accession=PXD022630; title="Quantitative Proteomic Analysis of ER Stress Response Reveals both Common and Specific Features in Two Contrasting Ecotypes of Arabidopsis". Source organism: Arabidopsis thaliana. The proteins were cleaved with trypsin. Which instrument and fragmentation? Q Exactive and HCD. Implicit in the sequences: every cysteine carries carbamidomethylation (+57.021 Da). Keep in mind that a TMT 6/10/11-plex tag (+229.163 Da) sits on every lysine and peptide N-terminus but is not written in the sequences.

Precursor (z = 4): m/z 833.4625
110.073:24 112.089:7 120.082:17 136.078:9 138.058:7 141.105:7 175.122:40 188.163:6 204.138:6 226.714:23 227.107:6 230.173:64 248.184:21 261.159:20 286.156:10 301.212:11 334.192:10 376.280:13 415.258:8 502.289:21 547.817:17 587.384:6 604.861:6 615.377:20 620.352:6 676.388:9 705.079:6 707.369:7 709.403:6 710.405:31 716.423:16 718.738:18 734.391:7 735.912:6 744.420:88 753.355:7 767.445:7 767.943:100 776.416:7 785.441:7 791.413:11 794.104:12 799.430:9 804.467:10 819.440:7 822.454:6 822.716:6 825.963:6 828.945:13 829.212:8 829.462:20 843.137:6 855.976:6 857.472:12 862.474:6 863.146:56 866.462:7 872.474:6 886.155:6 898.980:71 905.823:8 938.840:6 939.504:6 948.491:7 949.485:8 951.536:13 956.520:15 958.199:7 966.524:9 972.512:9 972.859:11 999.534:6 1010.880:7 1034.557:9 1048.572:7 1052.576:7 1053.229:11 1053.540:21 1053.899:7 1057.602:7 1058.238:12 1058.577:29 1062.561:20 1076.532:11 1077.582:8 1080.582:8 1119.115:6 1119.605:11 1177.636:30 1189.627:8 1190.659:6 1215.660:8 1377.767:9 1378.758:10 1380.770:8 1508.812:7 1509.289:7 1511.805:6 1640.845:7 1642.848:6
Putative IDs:
1. ANSIEPPRLPDDFDKPEFSTVTIQR | 99%
Modified residues: only the fixed ones; Formula: C143[13C]8H238N36[15N]2O46; Precursor error: +16.4 ppm; Matched intensity: 62%; Cleavages seen: 17 of 24; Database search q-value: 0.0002
Ions assigned: y1 at 175.122; y7 at 804.467; y8 at 951.536; y9 at 1080.582; y10 at 1177.636; y11(2+) at 767.943; y14(2+) at 956.520; y16(2+) at 1062.561; y17(2+) at 1119.115; y20(3+) at 863.146; y23(3+) at 972.859; y24(3+) at 1010.880; b1 at 301.212; b2 at 415.258; b3 at 502.289; b4 at 615.377; b5 at 744.420; b8(2+) at 547.817; b11(2+) at 710.405; b14(2+) at 898.980; b15(2+) at 1077.582; b15(3+) at 718.738; b17(2+) at 1190.659; b17(3+) at 794.104; b18(3+) at 843.137; b20(3+) at 905.823; b21(3+) at 938.840; b22(3+) at 972.512; y2-NH3 at 286.156; y16-H2O(2+) at 1053.540; a4 at 587.384; a5 at 716.423; parent-H2O(4+) at 828.945; parent-NH3(4+) at 829.212; EP internal at 227.107; PPRLPD internal at 676.388; imm(R-NH3) at 112.089; imm(F) at 120.082; whole tag at 230.173; parent-NH3(4+) M+1 at 829.462; y17(2+) M+1 at 1119.605